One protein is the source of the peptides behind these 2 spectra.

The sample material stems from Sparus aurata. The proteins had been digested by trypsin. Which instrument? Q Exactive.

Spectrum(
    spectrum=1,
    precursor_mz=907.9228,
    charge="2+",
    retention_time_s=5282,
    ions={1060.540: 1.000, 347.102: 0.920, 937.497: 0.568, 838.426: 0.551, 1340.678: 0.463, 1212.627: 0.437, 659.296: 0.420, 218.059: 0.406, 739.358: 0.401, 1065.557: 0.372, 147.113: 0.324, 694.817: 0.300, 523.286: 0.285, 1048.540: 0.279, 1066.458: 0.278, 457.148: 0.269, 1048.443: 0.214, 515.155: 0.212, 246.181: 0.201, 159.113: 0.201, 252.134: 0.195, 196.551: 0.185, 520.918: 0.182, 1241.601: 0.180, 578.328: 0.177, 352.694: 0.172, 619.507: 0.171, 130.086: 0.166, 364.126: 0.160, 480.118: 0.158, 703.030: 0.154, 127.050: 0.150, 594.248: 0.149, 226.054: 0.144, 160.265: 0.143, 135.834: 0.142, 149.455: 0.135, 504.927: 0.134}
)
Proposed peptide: C[+57.0215]GEQGAFQVVTDNYVK (99%)
Assigned peaks: y1 147.113, y2 246.181, y4 523.286, y6 739.358, y7 838.426, y8 937.497, y9 1065.557, y10 1212.627, y12 1340.678, b2 218.059, b3 347.102, y1-17 130.086, b4-18 457.148, b5-17 515.155

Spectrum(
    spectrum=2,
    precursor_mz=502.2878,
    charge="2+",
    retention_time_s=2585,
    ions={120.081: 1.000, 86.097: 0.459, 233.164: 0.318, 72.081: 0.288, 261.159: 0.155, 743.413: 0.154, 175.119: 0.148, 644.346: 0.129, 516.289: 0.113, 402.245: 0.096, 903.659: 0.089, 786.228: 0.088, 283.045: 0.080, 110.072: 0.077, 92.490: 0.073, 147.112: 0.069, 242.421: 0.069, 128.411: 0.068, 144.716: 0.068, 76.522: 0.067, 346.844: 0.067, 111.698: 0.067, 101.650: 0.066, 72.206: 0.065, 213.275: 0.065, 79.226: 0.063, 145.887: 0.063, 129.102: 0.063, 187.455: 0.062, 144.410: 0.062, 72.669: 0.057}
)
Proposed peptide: FLVQNVQR (99%)
Assigned peaks: y1 175.119, y3 402.245, y4 516.289, y5 644.346, y6 743.413, b2 261.159, a2 233.164, V immonium 72.081, L/I immonium 86.097, F immonium 120.081

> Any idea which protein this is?
Isoleucine--tRNA ligase, cytoplasmic (IARS1, A0A671U5C9).

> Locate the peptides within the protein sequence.
CGEQGAFQVVTDNYVK (325-340), FLVQNVQR (688-695).

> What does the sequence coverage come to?
Covered residues: 24/1294 (2%).